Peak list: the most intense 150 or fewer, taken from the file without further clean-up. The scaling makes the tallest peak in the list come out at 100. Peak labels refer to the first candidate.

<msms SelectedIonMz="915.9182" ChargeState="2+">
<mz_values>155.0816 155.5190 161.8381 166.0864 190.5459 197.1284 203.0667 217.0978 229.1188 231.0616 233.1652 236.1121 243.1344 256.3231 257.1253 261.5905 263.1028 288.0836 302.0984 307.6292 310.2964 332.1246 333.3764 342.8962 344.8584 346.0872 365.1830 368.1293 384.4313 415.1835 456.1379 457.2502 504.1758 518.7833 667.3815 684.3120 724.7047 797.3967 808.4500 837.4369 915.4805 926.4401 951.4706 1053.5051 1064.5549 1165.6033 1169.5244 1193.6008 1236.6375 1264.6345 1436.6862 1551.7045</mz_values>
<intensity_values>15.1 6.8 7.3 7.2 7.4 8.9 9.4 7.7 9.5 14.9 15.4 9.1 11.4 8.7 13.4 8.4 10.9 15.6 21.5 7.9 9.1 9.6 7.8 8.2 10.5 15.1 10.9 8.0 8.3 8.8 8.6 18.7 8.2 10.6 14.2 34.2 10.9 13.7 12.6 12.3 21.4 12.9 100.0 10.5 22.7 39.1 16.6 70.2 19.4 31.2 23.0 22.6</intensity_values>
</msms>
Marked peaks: {"951.4706": "b8", "1193.6008": "b10", "1165.6033": "a10", "684.3120": "internal PRWED", "1264.6345": "b11", "1436.6862": "b13", "1064.5549": "b9", "1551.7045": "b14", "1236.6375": "a11", "288.0836": "internal GDD", "155.0816": "b2", "797.3967": "internal PRWEDI", "263.1028": "y2-17", "166.0864": "y1"}
Proposed peptides:
1. GPLPRWEDIEAGDDNF - almost certain, 99%
Modified residues: none; Elemental formula: C81H115N21O28; Calculated monoisotopic mass: 1829.8220 Da; Precursor mass error: -0.1 ppm; Bond coverage: 8 of 15; Peptide ends: one end was not made by the enzyme; Order not fixed by the main ion series: G1-P2, L3-D8, G12-D13

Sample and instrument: Source species: Caenorhabditis elegans. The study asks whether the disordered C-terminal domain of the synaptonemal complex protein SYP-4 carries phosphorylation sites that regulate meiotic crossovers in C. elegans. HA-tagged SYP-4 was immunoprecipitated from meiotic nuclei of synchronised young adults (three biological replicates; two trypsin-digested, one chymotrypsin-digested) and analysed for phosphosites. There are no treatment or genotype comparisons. Recorded for this sample: strain: syp-4::ha(ie29); gfp::cosa-1(meIs8); genotype: HA-tagged SYP-4, GFP-tagged COSA-1; material: meiotic nuclei from germline; time: young adult (48 hours after L1); medium: peptone-enriched nematode growth medium with E. coli OP50; treatment: bait: anti-HA antibody (SYP-4::HA); extract: anti-HA immunoprecipitation, in-gel digestion. Protein cleavage by chymotrypsin.